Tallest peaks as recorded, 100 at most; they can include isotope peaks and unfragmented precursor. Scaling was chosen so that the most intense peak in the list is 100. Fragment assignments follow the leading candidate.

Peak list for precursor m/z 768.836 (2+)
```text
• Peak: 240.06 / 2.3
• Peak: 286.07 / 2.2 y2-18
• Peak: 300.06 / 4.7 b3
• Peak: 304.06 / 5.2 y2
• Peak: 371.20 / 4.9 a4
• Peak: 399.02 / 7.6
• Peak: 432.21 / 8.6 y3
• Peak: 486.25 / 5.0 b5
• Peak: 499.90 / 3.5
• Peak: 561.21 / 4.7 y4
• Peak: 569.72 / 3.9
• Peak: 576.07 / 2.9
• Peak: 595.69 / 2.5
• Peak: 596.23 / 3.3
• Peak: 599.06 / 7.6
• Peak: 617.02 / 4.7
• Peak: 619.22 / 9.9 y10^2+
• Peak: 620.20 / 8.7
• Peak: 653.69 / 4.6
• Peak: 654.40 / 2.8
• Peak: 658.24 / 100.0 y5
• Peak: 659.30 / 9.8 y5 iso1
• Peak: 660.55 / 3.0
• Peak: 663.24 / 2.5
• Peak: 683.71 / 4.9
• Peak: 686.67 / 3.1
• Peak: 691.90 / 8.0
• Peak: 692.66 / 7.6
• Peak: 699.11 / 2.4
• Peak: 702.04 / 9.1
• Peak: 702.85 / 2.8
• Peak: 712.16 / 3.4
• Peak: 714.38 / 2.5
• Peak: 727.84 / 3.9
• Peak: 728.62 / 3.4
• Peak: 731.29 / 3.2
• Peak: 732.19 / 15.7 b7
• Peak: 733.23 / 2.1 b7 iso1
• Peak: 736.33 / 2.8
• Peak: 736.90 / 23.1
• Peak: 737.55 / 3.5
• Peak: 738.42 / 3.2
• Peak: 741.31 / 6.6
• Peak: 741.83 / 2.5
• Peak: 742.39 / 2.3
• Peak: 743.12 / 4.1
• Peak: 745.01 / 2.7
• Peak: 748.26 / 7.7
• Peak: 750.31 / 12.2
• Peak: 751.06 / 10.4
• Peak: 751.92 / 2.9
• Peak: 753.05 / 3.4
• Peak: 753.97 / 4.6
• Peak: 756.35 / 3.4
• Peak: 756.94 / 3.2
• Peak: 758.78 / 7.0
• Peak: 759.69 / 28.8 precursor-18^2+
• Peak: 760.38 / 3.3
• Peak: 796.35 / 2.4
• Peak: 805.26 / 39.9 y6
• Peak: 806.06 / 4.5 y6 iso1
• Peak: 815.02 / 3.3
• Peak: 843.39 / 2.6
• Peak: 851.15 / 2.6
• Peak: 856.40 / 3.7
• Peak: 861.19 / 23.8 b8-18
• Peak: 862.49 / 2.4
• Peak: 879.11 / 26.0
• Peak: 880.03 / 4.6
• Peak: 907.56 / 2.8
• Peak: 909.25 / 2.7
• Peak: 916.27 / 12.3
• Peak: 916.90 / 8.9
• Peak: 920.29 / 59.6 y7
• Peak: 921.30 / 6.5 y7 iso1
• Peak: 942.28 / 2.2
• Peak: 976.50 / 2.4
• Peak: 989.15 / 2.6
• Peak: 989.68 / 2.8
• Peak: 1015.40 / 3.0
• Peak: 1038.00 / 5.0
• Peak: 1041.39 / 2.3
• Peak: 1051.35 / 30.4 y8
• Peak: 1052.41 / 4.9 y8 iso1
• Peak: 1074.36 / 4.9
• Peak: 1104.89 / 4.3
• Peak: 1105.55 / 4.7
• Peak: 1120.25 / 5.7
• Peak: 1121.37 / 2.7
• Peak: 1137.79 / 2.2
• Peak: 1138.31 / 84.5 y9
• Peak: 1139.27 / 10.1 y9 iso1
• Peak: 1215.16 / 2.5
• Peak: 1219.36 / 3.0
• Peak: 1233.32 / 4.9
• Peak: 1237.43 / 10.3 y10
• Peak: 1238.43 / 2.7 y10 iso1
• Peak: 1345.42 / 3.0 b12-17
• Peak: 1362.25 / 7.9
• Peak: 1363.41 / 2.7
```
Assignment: LGEVSMDM[+15.9949]PEQER - 0.99
Modified residues: oxidation on M8
Formula: C61H101N17O25S2
Monoisotopic mass: 1535.6596 Da
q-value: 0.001
From protein: Elongation factor 2 (fusA, Q9HM85)
Residues: 505-517
Species: Halobacterium salinarum

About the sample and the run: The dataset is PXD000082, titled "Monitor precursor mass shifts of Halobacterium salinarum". Organisms in this study: Halobacterium salinarum and Homo sapiens. The sample: strain: NRC-1; material: gas vesicle-depleted cell lysate; medium: complex Halobacterium medium with trace metals (CM+). Protein cleavage by trypsin. Instrument = LTQ Orbitrap; fragmentation = CID. Fragment m/z values are accurate only to about 0.5.